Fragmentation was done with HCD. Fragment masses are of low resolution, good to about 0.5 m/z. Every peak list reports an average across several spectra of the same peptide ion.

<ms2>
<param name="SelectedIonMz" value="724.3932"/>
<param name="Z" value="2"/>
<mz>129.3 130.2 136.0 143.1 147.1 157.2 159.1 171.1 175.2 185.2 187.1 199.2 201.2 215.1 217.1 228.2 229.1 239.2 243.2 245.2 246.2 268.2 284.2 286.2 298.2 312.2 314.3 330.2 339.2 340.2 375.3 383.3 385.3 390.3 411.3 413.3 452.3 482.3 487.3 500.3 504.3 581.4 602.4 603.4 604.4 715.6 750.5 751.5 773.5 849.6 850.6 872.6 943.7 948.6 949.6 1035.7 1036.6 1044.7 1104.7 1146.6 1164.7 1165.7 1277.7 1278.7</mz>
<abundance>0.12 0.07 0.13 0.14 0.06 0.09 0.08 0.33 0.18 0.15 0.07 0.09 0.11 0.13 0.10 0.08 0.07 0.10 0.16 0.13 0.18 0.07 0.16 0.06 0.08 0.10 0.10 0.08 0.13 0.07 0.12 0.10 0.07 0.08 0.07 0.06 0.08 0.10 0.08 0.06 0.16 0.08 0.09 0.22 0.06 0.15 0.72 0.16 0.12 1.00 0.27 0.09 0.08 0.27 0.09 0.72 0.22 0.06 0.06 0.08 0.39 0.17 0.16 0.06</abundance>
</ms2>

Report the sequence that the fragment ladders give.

A precursor at m/z 724.3932 with charge 2+ means a neutral mass of 1446.772 Da.

Beginning at water plus a proton (19.018), read the y ions from the C-terminus:
y1 175.2: +156.2 = R
y2 246.2: +71.0 = A
y3 375.3: +129.1 = E
y4 504.3: +129.0 = E
y5 603.4: +99.1 = V
y6 750.5: +147.1 = F
y7 849.6: +99.1 = V
y8 948.6: +99.0 = V
y9 1035.7: +87.1 = S
y10 1164.7: +129.0 = E
y11 1277.7: +113.0 = L/I
From the last y ion to the intact peptide (MH+): 170.1 = a gap, perhaps A + V, or G + L/I

b series, read from the N-terminus, beginning at a proton (1.007):
b2 171.1: +170.1 = a gap, perhaps A + V, or G + L/I
b3 284.2: +113.1 = L/I
b4 413.3: +129.1 = E
b5 500.3: +87.0 = S

The steps fix <170.1>LESVVFVEEAR, where a mass stands for residues that they leave open. Mass does not tell L from I, so L stands for either.

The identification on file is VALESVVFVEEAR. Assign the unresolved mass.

170.1: VA, 170.106 by calculation
Total: 1446.772 Da calculated, 1446.772 Da from the precursor.

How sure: 99%
Fragment assignments: a2 143.1, y1-H2O 157.2, b2 171.1, y1 175.2, y2-H2O 228.2, y2 246.2, b3 284.2, y3 375.3, a4 385.3, b4 413.3, b5-H2O 482.3, y4-NH3 487.3, b5 500.3, y4 504.3, b6-H2O 581.4, y5 603.4, y5 13C 604.4, parent-H2O++ 715.6, y6 750.5, y6 13C 751.5, y7 849.6, y7 13C 850.6, y8 948.6, y8 13C 949.6, y9 1035.7, y9 13C 1036.6, y10-H2O 1146.6, y10 1164.7, y10 13C 1165.7, y11 1277.7, y11 13C 1278.7